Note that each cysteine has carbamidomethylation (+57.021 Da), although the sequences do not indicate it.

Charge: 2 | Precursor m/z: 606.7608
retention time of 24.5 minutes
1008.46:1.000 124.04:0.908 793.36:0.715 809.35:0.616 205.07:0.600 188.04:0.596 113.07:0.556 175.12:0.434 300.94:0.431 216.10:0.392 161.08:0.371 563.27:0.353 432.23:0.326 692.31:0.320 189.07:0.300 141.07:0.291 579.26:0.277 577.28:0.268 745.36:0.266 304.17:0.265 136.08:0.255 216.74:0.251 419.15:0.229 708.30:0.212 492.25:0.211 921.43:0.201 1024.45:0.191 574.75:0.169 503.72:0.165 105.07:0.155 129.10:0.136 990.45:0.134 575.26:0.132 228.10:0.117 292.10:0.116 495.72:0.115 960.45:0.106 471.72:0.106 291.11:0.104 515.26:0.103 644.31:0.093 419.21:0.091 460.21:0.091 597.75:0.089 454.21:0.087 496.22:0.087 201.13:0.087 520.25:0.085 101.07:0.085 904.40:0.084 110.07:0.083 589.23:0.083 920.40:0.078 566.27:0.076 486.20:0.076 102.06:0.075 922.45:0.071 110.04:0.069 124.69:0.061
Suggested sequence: GM[+15.9949]SQTEMQER (confidence 0.99)
From protein: Probable DNA-directed RNA polymerase subunit delta (rpoE, A0A1D2LST6); Organism: Brochothrix thermosphacta; Order not shown by the fragments: G1-M2
Annotation: 1008.46: y(8), 793.36: y(6), 205.07: b(2), 175.12: y(1), 563.27: y(4), 432.23: y(3), 692.31: y(5), 141.07: b(2)-CH4SO, 304.17: y(2), 921.43: y(7), 990.45: y(8)-H2O, 228.10: b(3)-CH4SO, 292.10: b(3), 495.72: y(8)-H2O++, 597.75: precursor-H2O++, 496.22: y(8)-NH3++, 101.07: immonium Q, 904.40: y(7)-NH3, 102.06: immonium E

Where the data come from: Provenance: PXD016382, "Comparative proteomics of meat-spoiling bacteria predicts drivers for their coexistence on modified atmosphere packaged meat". Experimental condition: material: bacterial cells; medium: meat simulation medium; time: exponential growth phase. Proteolysis was carried out with trypsin. The instrument in this experiment was Q Exactive HF-X; ions were fragmented by HCD.